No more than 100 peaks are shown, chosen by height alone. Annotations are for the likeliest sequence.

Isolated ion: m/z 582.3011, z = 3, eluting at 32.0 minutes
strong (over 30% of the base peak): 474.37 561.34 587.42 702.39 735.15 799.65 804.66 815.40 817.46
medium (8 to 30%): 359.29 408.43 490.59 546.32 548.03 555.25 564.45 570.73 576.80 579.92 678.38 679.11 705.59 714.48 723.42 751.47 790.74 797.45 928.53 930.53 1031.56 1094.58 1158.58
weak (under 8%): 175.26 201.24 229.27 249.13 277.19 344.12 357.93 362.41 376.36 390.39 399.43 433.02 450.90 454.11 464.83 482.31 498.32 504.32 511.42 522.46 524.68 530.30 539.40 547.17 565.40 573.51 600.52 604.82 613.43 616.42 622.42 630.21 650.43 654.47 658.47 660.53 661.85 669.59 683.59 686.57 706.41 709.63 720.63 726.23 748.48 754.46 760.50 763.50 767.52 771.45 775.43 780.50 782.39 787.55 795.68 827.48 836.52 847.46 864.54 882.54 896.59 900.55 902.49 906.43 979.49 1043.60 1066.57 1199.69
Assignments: 175.26 (y1) | 249.13 (a2) | 277.19 (b2) | 359.29 (y3) | 408.43 (b7++) | 464.83 (b8++) | 474.37 (y4) | 490.59 (y13+++) | 546.32 (b4) | 547.17 (b4 isotope) | 570.73 (b10-H2O++) | 579.92 (b10++) | 587.42 (y5) | 600.52 (y11++) | 678.38 (y12++) | 702.39 (y6) | 714.48 (b6) | 735.15 (y13++) | 797.45 (b7-H2O) | 799.65 (y14++) | 815.40 (b7) | 817.46 (y7) | 928.53 (b8) | 930.53 (y8) | 1031.56 (y9) | 1043.60 (b9) | 1158.58 (b10) | 1199.69 (y11)
Sequence: M(ox)ELRPATLDDIDAIR [0.99]
Mods: oxidation on M1; Elemental formula: C73H125N21O26S; Bonds covered: 12 of 14; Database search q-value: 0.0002; Observed mass: 1743.881 Da

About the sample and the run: Sample conditions: run type: fraction series; organism: Candidatus Nanohaloarchaeum antarcticus with Halorubrum lacusprofundi (enrichment co-culture); material: cells (whole cell protein extract); extract: SDS-PAGE gel slice, in-gel trypsin digest; fraction: gel slice below 52 kDa. Peptides were produced with trypsin as the protease. Mass spectrometer: Orbitrap Fusion Lumos. MS2 resolution: low (0.5 m/z tolerance).